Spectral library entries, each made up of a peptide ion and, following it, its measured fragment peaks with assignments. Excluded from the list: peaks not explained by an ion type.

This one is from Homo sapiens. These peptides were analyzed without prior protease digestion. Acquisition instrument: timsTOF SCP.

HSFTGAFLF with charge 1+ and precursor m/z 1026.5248
[344.1730,11] a3
[372.1710,16] b3
[377.1850,9] internal FTGA
[445.2190,9] a4
[455.2050,12] b4-H2O
[473.2160,39] b4
[530.2410,24] b5
[573.2780,12] a6
[583.2630,14] b6-H2O
[601.2730,100] b6
[720.3520,33] a7
[730.3240,8] b7-H2O
[748.3430,89] b7
[833.4410,29] a8
[843.4330,8] b8-H2O
[861.4330,49] b8
[1008.5070,34] precursor-H2O
Estimated confidence: 0.99

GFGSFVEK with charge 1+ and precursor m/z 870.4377
[258.1480,16] y2-H2O
[334.1820,10] internal SFV
[375.2270,58] y3
[468.2250,31] a5
[478.2110,44] b5-H2O
[496.2230,55] b5
[522.2920,46] y4
[523.3020,9] y4+i
[567.2950,78] a6
[577.2800,61] b6-H2O
[591.3120,8] y5-H2O
[595.2900,60] b6
[609.3280,27] y5
[648.3450,10] y6-H2O
[666.3480,100] y6
[696.3410,25] a7
[706.3250,27] b7-H2O
[724.3320,36] b7
[813.4200,11] y7
[852.4350,56] precursor-H2O
Estimated confidence: 0.99

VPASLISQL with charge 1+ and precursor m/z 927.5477
[355.1990,23] b4
[369.2180,44] internal PASL
[385.2520,9] internal ASLI
[440.2890,15] a5
[450.2770,36] b5-H2O
[468.2850,73] b5
[482.2980,65] internal PASLI
[553.3680,38] a6
[581.3680,100] b6
[660.3890,7] y6
[668.4040,29] b7
[731.4340,6] y7
[778.4520,41] b8-H2O
[796.4590,38] b8
[910.5350,29] precursor-NH3
Estimated confidence: 0.99

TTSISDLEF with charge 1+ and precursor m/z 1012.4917
[358.1620,28] internal DLE
[408.2160,27] y3
[445.1920,17] internal SDLE
[472.2490,26] b5-H2O
[490.2550,22] b5
[587.2750,77] b6-H2O
[605.2830,100] b6
[700.3550,59] b7-H2O
[829.3960,44] b8-H2O
[847.4130,21] b8
Estimated confidence: 0.99